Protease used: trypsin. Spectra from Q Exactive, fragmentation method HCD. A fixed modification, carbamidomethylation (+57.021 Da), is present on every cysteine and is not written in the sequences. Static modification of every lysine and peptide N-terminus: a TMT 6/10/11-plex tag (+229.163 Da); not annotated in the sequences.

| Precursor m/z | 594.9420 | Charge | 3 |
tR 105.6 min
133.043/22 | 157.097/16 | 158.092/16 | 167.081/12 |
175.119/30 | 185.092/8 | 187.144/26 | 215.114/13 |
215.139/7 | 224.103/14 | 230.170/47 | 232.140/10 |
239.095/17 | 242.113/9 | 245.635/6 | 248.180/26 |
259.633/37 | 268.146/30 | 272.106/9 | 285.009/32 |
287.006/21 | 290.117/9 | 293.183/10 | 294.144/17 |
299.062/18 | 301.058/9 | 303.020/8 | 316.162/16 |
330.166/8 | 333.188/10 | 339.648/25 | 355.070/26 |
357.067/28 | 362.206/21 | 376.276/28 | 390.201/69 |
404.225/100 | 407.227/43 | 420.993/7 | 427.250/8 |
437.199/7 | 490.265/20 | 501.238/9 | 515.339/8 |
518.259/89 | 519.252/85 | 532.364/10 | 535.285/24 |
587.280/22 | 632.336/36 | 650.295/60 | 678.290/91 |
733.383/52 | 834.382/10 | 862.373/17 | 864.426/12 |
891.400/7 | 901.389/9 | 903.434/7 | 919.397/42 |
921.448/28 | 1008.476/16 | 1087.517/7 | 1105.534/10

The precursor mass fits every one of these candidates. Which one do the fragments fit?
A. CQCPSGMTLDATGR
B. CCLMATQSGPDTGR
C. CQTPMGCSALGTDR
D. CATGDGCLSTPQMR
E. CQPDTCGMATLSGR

A
For the b and y ions, the match counts are 16 for A, 4 for B, 4 for C, 2 for D and 4 for E.

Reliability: 0.99
Fragment matches:
175.12,y1
232.14,y2
333.19,y3
404.23,y4
519.25,y5
632.34,y6
733.38,y7
864.43,y8
921.45,y9
1008.48,y10
1105.53,y11
390.20,b1
518.26,b2
678.29,b3
862.37,b5
919.40,b6
158.09,y1-NH3
215.11,y2-NH3
316.16,y3-NH3
903.43,y9-H2O
1087.52,y11-H2O
901.39,b6-H2O
362.21,a1
490.27,a2
650.30,a3
834.38,a5
891.40,a6
157.10,internal PS-CO
167.08,internal PS-H2O
185.09,internal PS
187.14,internal TL-CO
215.14,internal TL
224.10,internal PSG-H2O
242.11,internal PSG
272.11,internal GMT-H2O
290.12,internal GMT
330.17,internal TLD
133.04,imm. C(cam)
230.17,tag ion